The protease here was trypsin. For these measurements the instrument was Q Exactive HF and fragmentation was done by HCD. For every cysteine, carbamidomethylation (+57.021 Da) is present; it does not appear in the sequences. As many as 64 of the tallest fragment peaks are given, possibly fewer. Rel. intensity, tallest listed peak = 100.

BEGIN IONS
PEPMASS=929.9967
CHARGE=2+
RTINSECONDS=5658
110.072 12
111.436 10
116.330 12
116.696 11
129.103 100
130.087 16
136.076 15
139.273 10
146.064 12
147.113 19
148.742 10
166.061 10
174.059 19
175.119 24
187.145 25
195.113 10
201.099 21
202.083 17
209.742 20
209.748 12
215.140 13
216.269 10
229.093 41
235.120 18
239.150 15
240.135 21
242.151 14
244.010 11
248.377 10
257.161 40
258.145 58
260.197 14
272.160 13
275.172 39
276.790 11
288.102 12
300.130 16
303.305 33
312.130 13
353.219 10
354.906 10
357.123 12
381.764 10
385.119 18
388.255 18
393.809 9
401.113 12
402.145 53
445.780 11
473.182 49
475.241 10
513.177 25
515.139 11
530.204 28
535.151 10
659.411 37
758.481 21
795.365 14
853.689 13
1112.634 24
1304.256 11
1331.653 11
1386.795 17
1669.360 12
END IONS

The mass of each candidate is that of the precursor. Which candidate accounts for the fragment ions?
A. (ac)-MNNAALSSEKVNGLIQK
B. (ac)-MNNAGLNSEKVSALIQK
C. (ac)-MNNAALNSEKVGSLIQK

(ac)-MNNAGLNSEKVSALIQK, candidate B.

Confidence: fairly confident, 90%
Interpreted peaks: 129.10 is y1-H2O, 130.09 is y1-NH3, 146.06 is a1, 147.11 is y1, 174.06 is b1, 242.15 is internal-AGL, 257.16 is y2-H2O, 258.15 is y2-NH3, 272.16 is internal-SAL, 275.17 is y2, 288.10 is b2, 300.13 is internal-NNA, 385.12 is b3-NH3, 388.26 is y3, 402.15 is b3, 473.18 is b4, 513.18 is b5-NH3, 530.20 is b5, 659.41 is y6, 758.48 is y7, 1386.80 is y13